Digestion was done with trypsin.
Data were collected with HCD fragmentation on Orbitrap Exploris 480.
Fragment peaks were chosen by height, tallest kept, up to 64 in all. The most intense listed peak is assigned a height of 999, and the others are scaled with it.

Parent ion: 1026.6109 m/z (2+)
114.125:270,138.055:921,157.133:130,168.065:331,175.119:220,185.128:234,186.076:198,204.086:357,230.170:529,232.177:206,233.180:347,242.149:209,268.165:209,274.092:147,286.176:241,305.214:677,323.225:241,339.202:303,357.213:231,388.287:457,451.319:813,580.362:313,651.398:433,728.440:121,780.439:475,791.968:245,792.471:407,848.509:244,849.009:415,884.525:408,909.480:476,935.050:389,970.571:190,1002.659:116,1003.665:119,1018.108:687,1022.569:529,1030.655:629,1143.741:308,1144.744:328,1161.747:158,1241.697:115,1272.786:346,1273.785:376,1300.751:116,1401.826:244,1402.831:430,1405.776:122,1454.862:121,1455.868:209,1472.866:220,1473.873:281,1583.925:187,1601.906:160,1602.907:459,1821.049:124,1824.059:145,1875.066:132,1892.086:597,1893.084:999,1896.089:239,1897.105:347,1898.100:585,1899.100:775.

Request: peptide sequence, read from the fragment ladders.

Precursor record: m/z 1026.6109 | charge 2+ | neutral mass 2051.207 Da.

y series, read from the C-terminus, beginning at water plus a proton (19.018):
y1 451.319: +432.301 = K(+304.21)
y2 580.362: +129.043 = E
y3 651.398: +71.036 = A
y4 780.439: +129.041 = E
y5 909.480: +129.041 = E
y6 1022.569: +113.089 = L/I
y7 1454.862: +432.293 = K(+304.21)
The whole peptide (MH+) lies 597.35 above the last y ion, matching a gap that this step does not resolve

With a proton (1.007) as the starting point, the b ladder from the N-terminus reads:
b2 185.128: +184.121 = a gap that may be A + L/I (this step gives no order)
b3 286.176: +101.048 = T
b4 357.213: +71.037 = A
b(n) 1030.655: +673.442 = a gap that this step does not resolve
b(n) 1143.741: +113.086 = L/I
b(n) 1272.786: +129.045 = E
b(n) 1401.826: +129.040 = E
b(n) 1472.866: +71.040 = A
b(n) 1601.906: +129.040 = E
Step from the last b ion to MH+ less water: 432.30 = K(+304.21)

The complement of y 1454.862 lies 241.15 from b 357.213: a gap that may be L/I + Q (this step gives no order)

The steps fix [184.121]TA[241.15]K(tmtpro)LEEAEK(tmtpro), where a mass stands for residues that they leave open. Read L as L or I.

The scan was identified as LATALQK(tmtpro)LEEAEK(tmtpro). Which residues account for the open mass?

184.121 = LA (calculated 184.121)
241.15 = LQ (calculated 241.143)
The whole peptide comes to 2051.212 Da, against 2051.207 measured.

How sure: 0.99
Annotated peaks:
  451.319 y(1) +K(tmtpro)
  580.362 y(2) +E
  651.398 y(3) +A
  780.439 y(4) +E
  909.480 y(5) +E
  1022.569 y(6) +L
  1454.862 y(7) +K(tmtpro)
  791.968 y(8)²⁺ +Q
  848.509 y(9)²⁺ +L
  185.128 b(2) +LA
  286.176 b(3) +T
  357.213 b(4) +A
  1030.655 b(7) +LQK(tmtpro)
  1143.741 b(8) +L
  1272.786 b(9) +E
  1401.826 b(10) +E
  1472.866 b(11) +A
  1601.906 b(12) +E
  268.165 b(3)-H2O
  339.202 b(4)-H2O
  157.133 a(2)
  1002.659 a(7)
  1018.108 parent-NH3²⁺
  305.214 intact tag
  792.471 y(8)²⁺ M+1
  849.009 y(9)²⁺ M+1
  1003.665 a(7) M+1
  1144.744 b(8) M+1
  1273.785 b(9) M+1
  1455.868 y(7) M+1
  1473.873 b(11) M+1